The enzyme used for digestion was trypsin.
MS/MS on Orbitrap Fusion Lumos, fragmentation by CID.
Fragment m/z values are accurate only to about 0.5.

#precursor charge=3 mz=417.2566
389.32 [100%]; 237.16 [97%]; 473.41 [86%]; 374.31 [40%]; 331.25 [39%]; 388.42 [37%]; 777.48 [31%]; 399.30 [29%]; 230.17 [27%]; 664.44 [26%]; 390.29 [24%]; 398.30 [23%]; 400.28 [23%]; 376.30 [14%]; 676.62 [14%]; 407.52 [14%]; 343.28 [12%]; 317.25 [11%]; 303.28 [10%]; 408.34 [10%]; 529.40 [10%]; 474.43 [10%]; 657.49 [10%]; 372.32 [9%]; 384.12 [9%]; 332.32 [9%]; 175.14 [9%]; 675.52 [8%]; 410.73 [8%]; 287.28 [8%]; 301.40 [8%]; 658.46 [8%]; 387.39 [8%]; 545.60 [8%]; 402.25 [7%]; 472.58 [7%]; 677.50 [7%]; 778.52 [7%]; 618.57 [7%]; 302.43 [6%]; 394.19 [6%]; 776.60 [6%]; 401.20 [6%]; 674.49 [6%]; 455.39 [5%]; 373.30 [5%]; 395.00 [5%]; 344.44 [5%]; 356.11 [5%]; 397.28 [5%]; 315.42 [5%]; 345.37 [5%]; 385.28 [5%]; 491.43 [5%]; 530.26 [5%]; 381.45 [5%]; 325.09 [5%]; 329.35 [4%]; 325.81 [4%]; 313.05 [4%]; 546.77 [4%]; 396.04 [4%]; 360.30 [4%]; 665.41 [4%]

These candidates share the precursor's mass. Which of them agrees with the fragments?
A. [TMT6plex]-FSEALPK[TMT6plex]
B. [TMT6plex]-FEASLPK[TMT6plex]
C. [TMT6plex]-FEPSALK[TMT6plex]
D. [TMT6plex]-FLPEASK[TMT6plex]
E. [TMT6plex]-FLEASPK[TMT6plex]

Result: A, [TMT6plex]-FSEALPK[TMT6plex]. Number of matched b and y ions: 8 for A, 6 for B, 2 for C, 2 for D and 4 for E.

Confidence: 0.95
Fragment assignments: [(237.16, "y2^2"), (329.35, "y4^2"), (376.30, "y1"), (389.32, "b5^2"), (455.39, "y2-H2O"), (473.41, "y2"), (474.43, "y2 13C"), (657.49, "y4"), (664.44, "b4"), (665.41, "b4 13C"), (777.48, "b5"), (778.52, "b5 13C")]